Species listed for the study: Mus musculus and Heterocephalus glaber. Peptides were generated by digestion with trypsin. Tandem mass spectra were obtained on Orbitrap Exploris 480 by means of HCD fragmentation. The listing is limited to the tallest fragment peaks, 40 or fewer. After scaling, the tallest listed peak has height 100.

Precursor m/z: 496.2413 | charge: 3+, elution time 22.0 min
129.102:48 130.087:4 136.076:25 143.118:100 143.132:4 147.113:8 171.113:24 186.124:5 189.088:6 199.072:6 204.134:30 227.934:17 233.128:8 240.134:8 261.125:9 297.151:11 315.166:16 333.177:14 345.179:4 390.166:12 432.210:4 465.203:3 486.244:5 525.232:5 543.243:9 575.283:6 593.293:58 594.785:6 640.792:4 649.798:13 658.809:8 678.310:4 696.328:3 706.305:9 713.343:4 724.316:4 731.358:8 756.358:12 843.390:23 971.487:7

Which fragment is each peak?
143.118 a2
593.293 y5
129.102 y1-H2O
204.134 y2
136.076 immonium Y
171.113 b2
843.390 y7
315.166 y3-H2O
333.177 y3
649.798 y11-H2O++
390.166 int. PYE
756.358 y6
297.151 y5++
261.125 int. YP
658.809 y11++
731.358 b7
147.113 y1
233.128 int. YP-CO
971.487 y8
575.283 y5-H2O
486.244 y8++
186.124 y2-H2O
130.087 y1-NH3
713.343 b7-H2O
432.210 int. SEKS
345.179 int. SEK

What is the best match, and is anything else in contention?
* GLESEKSYPYEGK [high]

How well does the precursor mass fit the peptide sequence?
Theoretical m/z = 496.2402, thus error = +2.2 ppm.

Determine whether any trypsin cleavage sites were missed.
Yes: after K6 (1 in all).

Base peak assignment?
m/z 143.118 is labelled a2, which refers to the first 2 residues (GL), charge 1+, minus CO.